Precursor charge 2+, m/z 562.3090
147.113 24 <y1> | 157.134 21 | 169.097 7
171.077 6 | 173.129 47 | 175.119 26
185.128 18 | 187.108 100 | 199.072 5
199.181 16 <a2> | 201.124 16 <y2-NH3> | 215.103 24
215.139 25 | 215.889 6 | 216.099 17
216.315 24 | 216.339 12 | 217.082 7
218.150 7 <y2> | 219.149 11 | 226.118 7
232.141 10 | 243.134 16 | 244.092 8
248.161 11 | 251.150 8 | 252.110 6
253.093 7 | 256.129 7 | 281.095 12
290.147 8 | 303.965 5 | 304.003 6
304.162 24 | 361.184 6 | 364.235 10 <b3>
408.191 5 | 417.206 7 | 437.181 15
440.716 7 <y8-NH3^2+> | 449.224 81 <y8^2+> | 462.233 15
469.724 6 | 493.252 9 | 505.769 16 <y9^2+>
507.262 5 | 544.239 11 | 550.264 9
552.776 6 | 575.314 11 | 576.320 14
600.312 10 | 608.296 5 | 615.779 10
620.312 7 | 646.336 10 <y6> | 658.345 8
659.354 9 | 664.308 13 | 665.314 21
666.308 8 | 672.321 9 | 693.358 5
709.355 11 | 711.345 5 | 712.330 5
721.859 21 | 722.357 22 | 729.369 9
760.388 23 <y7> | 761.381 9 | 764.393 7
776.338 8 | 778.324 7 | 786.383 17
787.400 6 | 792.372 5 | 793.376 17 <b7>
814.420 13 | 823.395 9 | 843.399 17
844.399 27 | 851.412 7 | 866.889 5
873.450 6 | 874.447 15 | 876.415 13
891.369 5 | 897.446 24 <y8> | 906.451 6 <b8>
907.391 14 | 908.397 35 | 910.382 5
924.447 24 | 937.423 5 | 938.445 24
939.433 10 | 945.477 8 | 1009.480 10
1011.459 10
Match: ILHNGEELAK
Confidence: confident
Monoisotopic mass: 1122.6033 Da
Mass error: +0.1 ppm
Cleavages seen: 7 of 9
Source protein: Actin filament-associated protein 1-like 2 (AFAP1L2, Q17R10)
Precursor neutral mass: 1122.603 Da
Residues whose order the peaks leave open: G5-E7
Probable second peptide in the scan: DVDQNLM[Oxidation]DR, charge 2, m/z 561.25; its peaks: y1 175.12, b2 215.10, y2 290.15, y3 437.18, y4 550.26, y5 664.31, y6 792.37, y7 907.39

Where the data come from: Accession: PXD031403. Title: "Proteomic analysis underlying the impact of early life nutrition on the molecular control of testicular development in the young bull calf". Species of origin: Bos taurus. Experimental condition: material: testes parenchyma. Peptides were produced with trypsin as the protease. For these measurements the instrument was Q Exactive and fragmentation was done by HCD.